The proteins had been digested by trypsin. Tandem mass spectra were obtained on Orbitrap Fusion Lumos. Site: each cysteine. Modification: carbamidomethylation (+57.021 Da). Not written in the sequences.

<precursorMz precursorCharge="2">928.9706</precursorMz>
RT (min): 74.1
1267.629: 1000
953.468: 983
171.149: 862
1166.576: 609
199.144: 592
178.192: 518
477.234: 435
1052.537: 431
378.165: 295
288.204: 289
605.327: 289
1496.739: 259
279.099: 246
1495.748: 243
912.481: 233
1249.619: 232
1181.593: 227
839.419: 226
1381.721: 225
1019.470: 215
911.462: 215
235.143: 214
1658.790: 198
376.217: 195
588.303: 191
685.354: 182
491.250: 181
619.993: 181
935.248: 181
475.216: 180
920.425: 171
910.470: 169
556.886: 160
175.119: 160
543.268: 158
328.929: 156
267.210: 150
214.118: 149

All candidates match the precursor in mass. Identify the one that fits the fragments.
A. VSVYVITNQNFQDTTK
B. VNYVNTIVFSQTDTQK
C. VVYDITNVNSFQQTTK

Option: C; peptide: VVYDITNVNSFQQTTK. For the b and y ions, the match counts are 0 for A, 5 for B and 10 for C.

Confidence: 99%
Fragment annotation: a2 at 171.149, b2 at 199.144, int. NV at 214.118, int. YD at 279.099, int. VYD at 378.165, b4 at 477.234, int. VYDI at 491.250, y5-17 at 588.303, y5 at 605.327, y7 at 839.419, y8 at 953.468, y9 at 1052.537, y10 at 1166.576, y11-18 at 1249.619, y11 at 1267.629, y13 at 1495.748, y13 iso1 at 1496.739, y14 at 1658.790